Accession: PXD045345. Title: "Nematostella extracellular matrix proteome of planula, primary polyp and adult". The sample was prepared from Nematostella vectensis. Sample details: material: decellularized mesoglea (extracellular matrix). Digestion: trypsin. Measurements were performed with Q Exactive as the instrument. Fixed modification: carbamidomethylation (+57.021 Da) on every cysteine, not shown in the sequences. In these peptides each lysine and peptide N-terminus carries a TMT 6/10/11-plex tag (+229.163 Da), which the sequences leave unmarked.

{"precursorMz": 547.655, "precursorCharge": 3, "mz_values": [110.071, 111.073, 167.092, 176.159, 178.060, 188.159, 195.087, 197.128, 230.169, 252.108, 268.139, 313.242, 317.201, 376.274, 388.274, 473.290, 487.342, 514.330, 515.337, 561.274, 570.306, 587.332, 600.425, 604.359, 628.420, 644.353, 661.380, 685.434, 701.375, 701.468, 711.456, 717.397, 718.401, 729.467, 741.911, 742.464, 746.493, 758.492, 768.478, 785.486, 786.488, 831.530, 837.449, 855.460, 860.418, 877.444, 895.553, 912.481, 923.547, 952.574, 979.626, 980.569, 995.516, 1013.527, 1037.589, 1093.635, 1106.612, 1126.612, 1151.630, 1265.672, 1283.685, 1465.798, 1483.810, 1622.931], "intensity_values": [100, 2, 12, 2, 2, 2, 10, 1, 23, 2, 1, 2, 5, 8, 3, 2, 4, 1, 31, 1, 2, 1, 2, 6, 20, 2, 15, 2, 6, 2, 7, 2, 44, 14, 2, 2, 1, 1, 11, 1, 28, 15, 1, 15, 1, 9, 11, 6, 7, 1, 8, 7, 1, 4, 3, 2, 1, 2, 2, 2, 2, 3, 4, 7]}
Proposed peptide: SVVLTGHGGNNK, probability 0.99
Modified residues: only the fixed ones
Cleavages seen: 10 of 11
Protein: Enoyl reductase (ER) domain-containing protein (NEMVEDRAFT_v1g86996, A7RMP3)
Protein's organism: Nematostella vectensis
Observed mass: 1639.943 Da
Stretches of unproven order: none
Annotated peaks:
* 376.274 = y1+
* 604.359 = y3+
* 661.380 = y4+
* 718.401 = y5+
* 855.460 = y6+
* 912.481 = y7+
* 1013.527 = y8+
* 1126.612 = y9+
* 317.201 = b1+
* 515.337 = b3+
* 628.420 = b4+
* 729.467 = b5+
* 786.488 = b6+
* 923.547 = b7+
* 980.569 = b8+
* 1037.589 = b9+
* 1151.630 = b10+
* 1265.672 = b11+
* 473.290 = y2-NH3+
* 587.332 = y3-NH3+
* 644.353 = y4-NH3+
* 701.375 = y5-NH3+
* 995.516 = y8-H2O+
* 711.456 = b5-H2O+
* 768.478 = b6-H2O+
* 388.274 = a2+
* 487.342 = a3+
* 600.425 = a4+
* 701.468 = a5+
* 758.492 = a6+
* 895.553 = a7+
* 952.574 = a8+
* 167.092 = GH-CO internal
* 195.087 = GH internal
* 252.108 = GHG internal
* 110.071 = immonium H
* 230.169 = cleaved tag
* 111.073 = immonium H isotope